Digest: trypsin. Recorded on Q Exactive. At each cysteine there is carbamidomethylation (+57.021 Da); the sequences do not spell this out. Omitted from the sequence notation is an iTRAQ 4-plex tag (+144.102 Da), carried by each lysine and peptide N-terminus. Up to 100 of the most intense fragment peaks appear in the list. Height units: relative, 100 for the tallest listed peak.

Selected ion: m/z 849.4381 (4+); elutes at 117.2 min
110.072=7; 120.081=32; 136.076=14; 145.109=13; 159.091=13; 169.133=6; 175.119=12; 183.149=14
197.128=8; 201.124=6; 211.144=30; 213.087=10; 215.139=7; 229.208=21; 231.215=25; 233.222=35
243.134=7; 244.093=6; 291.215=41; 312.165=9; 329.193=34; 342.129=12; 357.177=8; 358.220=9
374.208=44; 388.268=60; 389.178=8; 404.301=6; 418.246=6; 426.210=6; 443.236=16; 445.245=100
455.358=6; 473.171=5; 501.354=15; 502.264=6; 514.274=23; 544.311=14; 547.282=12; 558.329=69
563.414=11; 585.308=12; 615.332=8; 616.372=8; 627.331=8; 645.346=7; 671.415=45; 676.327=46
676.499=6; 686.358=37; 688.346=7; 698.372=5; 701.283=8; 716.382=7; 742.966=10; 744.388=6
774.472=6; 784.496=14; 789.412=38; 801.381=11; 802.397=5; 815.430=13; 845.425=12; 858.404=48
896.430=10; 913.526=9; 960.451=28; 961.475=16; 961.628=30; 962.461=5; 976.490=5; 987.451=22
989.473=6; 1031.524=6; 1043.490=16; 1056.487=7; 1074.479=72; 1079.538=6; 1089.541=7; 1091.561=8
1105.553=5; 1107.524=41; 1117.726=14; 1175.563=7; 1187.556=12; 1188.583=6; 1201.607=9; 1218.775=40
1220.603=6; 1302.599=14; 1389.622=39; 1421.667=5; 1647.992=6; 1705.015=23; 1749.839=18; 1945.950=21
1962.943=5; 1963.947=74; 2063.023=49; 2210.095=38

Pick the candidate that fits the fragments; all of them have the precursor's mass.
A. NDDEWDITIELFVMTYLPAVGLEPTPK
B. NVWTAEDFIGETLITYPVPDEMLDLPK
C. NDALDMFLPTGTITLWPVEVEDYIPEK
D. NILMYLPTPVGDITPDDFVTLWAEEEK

Option B.

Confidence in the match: 99%
Fragment matches: 291.215: y1 | 388.268: y2 | 501.354: y3 | 616.372: y4 | 1201.607: y9 | 358.220: b2 | 544.311: b3 | 645.346: b4 | 716.382: b5 | 845.425: b6 | 960.451: b7 | 1107.524: b8 | 1220.603: b9 | 1079.538: y18-NH3 2+ | 627.331: b4-H2O | 698.372: b5-H2O | 1389.622: b11-NH3 | 342.129: PDE internal | 473.171: PDEM internal | 701.283: PDEMLD internal | 120.081: F immonium | 136.076: Y immonium | 159.091: W immonium | 145.109: whole tag